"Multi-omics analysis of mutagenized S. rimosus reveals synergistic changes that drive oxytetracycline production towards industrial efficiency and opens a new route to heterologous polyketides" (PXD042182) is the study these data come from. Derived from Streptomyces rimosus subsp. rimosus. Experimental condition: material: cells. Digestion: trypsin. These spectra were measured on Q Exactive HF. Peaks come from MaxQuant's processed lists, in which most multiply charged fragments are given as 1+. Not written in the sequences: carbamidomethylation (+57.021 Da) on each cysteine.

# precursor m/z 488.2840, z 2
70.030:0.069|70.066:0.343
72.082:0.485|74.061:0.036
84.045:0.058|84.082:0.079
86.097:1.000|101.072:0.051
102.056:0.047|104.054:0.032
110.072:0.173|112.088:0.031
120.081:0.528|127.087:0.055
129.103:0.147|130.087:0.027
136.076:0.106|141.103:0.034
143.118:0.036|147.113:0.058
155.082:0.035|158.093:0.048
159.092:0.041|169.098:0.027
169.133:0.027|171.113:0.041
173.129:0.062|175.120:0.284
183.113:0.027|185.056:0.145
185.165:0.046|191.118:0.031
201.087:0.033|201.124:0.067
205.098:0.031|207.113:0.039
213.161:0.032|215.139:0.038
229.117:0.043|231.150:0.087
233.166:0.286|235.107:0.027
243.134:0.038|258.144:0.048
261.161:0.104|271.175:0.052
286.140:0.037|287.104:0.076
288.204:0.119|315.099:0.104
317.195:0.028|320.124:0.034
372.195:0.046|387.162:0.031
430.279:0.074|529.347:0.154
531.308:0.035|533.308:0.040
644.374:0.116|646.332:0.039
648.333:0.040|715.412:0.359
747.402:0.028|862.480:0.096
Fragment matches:
m/z 175.120: y1 +R
m/z 317.195: y3 +AA
m/z 430.279: y4 +L
m/z 529.347: y5 +V
m/z 644.374: y6 +D
m/z 715.412: y7 +A
m/z 862.480: y8 +F
m/z 261.161: b2 +LF
m/z 158.093: y1-17
m/z 233.166: a2
m/z 185.165: int VL-28
m/z 213.161: int VL
m/z 286.140: int ADV
m/z 72.082: immonium V
m/z 86.097: immonium L/I
m/z 112.088: immonium R-17
m/z 120.081: immonium F
Peptide call: LFADVLAAR, probability 99%
Modified residues: none
Share of listed intensity explained: 56%
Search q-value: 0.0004
Protein match: Exonuclease V subunit alpha (SRIMR7_33185, A0ABY3ZA34)
Position in protein: 596-604
Protein's organism: Streptomyces rimosus